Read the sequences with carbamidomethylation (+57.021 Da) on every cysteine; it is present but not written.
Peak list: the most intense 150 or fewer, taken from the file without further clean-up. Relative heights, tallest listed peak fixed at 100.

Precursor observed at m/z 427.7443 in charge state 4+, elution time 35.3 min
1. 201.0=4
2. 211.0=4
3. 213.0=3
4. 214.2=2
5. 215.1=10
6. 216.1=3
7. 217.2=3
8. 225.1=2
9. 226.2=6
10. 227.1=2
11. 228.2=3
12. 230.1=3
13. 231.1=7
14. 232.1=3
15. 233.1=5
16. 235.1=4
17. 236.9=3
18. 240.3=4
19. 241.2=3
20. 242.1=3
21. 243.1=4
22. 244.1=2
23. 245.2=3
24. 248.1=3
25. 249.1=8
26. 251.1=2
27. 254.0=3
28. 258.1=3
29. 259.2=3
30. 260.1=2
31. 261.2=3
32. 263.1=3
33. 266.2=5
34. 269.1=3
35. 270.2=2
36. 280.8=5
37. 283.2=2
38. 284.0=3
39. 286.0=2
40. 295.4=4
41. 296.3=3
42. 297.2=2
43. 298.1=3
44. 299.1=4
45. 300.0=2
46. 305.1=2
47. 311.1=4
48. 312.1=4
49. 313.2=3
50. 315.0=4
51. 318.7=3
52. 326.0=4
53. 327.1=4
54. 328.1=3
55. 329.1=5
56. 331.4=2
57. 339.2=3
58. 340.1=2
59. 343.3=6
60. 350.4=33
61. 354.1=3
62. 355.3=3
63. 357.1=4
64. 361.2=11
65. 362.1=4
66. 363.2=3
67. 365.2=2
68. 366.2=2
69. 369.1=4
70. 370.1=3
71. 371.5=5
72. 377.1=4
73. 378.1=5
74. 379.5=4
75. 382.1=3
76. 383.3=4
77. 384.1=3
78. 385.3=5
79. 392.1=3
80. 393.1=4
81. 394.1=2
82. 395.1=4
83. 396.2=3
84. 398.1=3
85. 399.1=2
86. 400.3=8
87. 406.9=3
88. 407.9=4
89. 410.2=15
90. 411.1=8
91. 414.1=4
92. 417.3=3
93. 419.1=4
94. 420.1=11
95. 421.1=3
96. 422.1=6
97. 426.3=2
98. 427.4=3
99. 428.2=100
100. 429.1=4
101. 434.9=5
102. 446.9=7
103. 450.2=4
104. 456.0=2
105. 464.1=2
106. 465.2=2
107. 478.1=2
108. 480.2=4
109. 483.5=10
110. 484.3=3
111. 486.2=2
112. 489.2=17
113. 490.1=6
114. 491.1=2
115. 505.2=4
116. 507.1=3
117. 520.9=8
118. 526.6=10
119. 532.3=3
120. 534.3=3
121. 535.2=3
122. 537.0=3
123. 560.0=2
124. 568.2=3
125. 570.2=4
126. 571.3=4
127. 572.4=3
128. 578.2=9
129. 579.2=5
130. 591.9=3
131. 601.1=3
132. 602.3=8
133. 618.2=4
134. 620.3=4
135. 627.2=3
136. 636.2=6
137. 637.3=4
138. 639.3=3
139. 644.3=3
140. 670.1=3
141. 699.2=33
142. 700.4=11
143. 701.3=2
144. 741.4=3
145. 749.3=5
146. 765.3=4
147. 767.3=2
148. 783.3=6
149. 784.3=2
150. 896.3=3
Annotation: 361.2 is y3 +GER | 489.2 is y4 +K | 602.3 is y5 +L | 699.2 is y6 +P | 350.4 is y6++ | 537.0 is y9++ +LFI | 243.1 is b2 +LE | 636.2 is b5 +QHQ | 749.3 is b6 +L | 505.2 is b8++ +FI | 767.3 is b13++ | 354.1 is b3-NH3 | 490.1 is y4 isotope | 700.4 is y6 isotope
Putative IDs:
1. LEQHQLFIPLKGER, 99%
Modifications: none | Formula: C78H126N22O21 | Calculated monoisotopic mass: 1706.9468 Da | Mass error: +0.8 ppm | Explained intensity: 19% | Protein: UDP-N-acetylmuramoyl-tripeptide--D-alanyl-D-alanine ligase (murF, P96613) | Taxon: Bacillus subtilis | Order taken from the database: L1-E2, Q3-Q5, F7-I8, G12-E13

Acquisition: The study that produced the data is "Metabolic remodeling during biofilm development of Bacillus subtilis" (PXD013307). The analysed material came from Bacillus subtilis subsp. subtilis NCIB 3610 = ATCC 6051 = DSM 10. Protein cleavage by trypsin. Fragmentation: HCD. The fragment scans are low resolution (about ±0.5 m/z).